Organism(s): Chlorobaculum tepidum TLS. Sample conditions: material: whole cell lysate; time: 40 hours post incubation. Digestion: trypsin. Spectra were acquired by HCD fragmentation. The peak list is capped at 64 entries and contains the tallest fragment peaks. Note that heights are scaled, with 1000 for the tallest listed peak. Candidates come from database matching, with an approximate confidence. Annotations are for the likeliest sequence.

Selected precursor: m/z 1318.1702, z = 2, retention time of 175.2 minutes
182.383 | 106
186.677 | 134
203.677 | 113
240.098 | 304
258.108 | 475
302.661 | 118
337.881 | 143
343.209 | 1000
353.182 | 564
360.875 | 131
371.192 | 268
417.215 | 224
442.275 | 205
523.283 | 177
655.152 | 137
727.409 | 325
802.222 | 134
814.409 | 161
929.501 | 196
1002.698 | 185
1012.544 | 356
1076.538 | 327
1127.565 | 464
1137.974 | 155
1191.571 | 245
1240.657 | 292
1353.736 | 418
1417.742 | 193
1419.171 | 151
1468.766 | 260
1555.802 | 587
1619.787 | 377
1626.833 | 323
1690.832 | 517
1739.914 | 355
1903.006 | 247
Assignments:
343.209  y(3)
442.275  y(4)
727.409  y(7)
929.501  y(9)
1076.538  y(10)
1191.571  y(11)
1417.742  y(13)
1619.787  y(15)
1690.832  y(16)
258.108  b(2)
371.192  b(3)
1012.544  y(10)-CH4SO
1127.565  y(11)-CH4SO
1240.657  y(12)-CH4SO
1353.736  y(13)-CH4SO
1468.766  y(14)-CH4SO
1555.802  y(15)-CH4SO
1626.833  y(16)-CH4SO
1739.914  y(17)-CH4SO
240.098  b(2)-H2O
353.182  b(3)-H2O
523.283  b(5)-H2O
814.409  b(7)-H2O
Candidate peptides:
1) EQLLGQYLASDIIDM[+15.9949]TTGEVVPAR (high)
Mods: oxidation on M15 | Molecular formula: C114H187N29O40S | Calculated monoisotopic mass: 2634.3211 Da | Share of listed intensity explained: 81% | Bonds covered: 11 of 23 | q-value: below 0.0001